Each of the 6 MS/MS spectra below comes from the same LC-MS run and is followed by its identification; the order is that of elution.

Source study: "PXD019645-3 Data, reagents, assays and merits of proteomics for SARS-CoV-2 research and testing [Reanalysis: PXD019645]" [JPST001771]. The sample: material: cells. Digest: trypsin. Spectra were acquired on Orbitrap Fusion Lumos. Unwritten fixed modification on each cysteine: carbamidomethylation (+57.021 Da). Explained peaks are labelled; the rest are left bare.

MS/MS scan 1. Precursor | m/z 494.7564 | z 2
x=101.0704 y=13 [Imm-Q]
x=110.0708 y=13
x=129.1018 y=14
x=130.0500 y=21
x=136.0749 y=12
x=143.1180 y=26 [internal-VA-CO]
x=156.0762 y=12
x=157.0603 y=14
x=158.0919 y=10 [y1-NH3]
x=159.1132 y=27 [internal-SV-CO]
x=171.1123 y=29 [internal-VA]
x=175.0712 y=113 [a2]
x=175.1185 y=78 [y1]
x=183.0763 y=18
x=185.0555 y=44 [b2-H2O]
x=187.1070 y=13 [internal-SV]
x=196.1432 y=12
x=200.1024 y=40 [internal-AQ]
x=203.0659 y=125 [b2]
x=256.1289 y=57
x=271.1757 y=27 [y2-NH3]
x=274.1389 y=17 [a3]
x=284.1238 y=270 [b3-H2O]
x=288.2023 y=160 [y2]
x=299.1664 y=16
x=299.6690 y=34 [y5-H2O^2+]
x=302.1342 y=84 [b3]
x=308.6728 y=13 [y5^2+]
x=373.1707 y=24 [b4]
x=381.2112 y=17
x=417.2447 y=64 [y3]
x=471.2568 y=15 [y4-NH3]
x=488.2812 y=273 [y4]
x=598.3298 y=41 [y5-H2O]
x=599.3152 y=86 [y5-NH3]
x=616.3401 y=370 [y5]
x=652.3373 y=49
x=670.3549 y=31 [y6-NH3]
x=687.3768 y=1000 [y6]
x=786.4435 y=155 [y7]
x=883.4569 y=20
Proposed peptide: DSVAQAELR
Estimated confidence: near certain, 99%
Modified residues: none
Error: -0.3 ppm
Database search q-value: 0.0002
Observed mass: 987.498 Da

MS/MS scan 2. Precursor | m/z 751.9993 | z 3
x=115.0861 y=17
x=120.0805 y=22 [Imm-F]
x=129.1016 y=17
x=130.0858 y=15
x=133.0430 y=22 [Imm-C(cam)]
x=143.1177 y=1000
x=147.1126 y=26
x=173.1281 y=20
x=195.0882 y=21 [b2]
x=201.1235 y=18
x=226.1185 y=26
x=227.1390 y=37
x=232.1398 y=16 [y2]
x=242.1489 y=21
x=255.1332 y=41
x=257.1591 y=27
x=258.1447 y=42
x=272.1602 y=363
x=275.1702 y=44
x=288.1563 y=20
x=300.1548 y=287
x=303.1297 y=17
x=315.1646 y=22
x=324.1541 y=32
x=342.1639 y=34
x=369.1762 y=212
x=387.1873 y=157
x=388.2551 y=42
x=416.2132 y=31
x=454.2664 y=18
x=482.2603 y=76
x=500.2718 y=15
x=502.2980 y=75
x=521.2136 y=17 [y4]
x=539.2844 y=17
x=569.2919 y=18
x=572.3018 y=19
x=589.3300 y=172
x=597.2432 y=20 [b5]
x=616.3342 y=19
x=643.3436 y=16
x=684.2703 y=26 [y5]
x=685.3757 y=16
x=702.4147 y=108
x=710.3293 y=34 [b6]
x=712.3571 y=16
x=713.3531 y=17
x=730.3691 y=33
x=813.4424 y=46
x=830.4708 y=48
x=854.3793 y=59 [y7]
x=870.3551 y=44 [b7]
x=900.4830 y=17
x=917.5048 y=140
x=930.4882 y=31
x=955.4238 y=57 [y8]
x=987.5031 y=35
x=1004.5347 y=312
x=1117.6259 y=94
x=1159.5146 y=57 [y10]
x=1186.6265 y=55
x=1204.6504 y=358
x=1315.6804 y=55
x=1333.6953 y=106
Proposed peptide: GHLECLCPQGFTGLYCEGR
Estimated confidence: very likely, 90%
Modified residues: only the fixed ones
Error: -0.2 ppm
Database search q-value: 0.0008
Observed mass: 2252.976 Da

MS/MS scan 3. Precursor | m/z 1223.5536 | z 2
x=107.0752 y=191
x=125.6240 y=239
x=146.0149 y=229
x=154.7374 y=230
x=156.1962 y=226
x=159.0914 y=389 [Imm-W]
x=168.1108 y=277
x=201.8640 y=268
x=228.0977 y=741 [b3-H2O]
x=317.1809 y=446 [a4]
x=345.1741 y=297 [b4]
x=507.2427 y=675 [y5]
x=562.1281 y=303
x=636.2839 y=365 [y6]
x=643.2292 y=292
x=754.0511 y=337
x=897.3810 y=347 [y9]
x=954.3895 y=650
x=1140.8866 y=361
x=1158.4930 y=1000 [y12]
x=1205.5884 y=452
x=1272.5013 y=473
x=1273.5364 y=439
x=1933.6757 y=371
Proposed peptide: SSAVDWSQSLINGFGSSSEGSSEK
Estimated confidence: very likely, 90%
Modified residues: none
Error: -0.2 ppm
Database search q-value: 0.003
Observed mass: 2445.093 Da

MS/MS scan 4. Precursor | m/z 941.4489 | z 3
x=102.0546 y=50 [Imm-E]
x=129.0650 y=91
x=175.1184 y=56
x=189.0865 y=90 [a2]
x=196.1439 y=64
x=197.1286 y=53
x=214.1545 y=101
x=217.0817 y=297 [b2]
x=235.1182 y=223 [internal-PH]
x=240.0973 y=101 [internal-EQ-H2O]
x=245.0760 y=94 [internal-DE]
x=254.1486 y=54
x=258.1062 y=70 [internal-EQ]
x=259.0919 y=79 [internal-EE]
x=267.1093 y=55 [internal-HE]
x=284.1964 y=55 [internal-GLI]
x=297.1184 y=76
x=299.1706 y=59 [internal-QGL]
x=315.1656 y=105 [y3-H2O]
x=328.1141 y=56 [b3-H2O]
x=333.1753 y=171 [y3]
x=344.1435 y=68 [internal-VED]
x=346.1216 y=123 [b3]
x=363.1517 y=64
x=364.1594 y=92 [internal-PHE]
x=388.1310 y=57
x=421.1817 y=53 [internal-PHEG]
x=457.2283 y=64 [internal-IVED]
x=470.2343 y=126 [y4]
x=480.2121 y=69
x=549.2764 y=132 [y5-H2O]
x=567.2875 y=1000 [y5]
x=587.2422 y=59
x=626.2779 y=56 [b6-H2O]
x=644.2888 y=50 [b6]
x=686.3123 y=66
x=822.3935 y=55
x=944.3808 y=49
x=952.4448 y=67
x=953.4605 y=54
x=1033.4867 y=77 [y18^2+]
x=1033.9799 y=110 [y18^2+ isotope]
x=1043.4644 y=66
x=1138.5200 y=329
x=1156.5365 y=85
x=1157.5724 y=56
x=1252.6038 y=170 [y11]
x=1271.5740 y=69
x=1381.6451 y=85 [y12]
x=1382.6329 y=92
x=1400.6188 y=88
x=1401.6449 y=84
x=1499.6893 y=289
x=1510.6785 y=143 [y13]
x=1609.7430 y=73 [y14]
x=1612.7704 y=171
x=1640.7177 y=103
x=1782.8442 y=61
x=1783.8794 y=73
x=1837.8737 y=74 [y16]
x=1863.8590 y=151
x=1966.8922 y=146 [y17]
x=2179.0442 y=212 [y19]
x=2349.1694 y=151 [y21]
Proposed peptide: TDEQGLIVEDLVEEVGREEDPHEGK
Estimated confidence: near certain, 99%
Modified residues: none
Error: -0.2 ppm
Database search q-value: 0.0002
Observed mass: 2821.325 Da

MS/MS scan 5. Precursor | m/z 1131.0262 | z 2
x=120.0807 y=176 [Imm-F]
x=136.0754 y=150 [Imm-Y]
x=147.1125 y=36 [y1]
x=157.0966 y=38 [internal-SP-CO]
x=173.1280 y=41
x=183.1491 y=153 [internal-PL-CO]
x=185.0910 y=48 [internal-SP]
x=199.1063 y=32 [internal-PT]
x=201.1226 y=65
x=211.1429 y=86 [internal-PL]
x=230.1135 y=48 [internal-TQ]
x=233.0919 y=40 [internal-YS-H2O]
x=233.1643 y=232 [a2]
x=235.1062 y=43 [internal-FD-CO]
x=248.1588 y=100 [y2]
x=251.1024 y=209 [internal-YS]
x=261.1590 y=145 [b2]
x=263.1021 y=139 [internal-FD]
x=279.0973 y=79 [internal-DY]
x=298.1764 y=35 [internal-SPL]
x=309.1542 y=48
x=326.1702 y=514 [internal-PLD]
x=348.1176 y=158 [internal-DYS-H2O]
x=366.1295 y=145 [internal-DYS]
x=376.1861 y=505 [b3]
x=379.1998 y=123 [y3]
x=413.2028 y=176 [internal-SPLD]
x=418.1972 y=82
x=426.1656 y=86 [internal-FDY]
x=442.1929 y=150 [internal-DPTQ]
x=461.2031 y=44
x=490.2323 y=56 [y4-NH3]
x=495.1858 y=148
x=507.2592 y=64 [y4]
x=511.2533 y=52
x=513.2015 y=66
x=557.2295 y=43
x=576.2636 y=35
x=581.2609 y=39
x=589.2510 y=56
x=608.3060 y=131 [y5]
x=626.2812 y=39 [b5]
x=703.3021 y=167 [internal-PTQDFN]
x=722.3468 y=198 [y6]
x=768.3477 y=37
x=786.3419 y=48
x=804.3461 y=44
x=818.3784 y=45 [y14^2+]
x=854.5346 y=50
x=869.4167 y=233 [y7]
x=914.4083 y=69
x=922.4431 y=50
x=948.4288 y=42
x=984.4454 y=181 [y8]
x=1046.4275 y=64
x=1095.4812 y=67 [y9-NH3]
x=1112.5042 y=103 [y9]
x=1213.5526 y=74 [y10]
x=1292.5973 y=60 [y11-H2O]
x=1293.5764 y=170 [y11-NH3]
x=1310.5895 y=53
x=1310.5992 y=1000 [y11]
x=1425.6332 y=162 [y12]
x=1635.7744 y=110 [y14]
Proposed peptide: IFDYSPLDPTQDFNTQMTK
Estimated confidence: near certain, 99%
Modified residues: none
Error: +0.9 ppm
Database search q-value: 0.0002
Observed mass: 2260.038 Da

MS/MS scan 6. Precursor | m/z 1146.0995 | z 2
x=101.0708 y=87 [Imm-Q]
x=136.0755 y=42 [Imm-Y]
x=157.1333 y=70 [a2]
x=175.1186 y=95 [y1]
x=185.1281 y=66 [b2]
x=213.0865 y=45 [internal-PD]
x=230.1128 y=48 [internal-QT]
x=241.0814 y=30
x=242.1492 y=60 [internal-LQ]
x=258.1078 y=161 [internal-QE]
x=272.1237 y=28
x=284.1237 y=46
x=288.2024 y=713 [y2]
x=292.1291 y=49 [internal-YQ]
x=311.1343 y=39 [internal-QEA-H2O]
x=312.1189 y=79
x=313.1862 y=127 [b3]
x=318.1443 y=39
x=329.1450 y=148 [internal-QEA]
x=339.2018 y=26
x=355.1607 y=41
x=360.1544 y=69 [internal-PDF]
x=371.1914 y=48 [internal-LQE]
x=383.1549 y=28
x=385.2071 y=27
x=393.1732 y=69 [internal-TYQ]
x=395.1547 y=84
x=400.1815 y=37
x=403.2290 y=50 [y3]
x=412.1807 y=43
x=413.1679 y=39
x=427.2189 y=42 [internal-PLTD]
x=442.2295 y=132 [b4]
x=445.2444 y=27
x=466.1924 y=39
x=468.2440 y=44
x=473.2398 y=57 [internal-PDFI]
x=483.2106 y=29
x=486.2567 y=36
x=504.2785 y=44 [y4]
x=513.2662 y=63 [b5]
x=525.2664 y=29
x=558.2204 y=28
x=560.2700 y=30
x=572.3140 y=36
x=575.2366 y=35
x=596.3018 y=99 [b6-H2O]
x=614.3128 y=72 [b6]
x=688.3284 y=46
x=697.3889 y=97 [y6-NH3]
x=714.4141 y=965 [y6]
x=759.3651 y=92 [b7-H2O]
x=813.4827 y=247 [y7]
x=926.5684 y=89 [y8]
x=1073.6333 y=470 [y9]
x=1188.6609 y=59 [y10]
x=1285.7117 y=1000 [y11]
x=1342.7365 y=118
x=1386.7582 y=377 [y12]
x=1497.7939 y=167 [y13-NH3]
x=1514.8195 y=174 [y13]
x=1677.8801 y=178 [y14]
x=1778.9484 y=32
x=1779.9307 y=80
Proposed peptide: ALQEATYQTPDFIVPLTDLR
Estimated confidence: near certain, 99%
Modified residues: none
Error: -0.0 ppm
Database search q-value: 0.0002
Observed mass: 2290.184 Da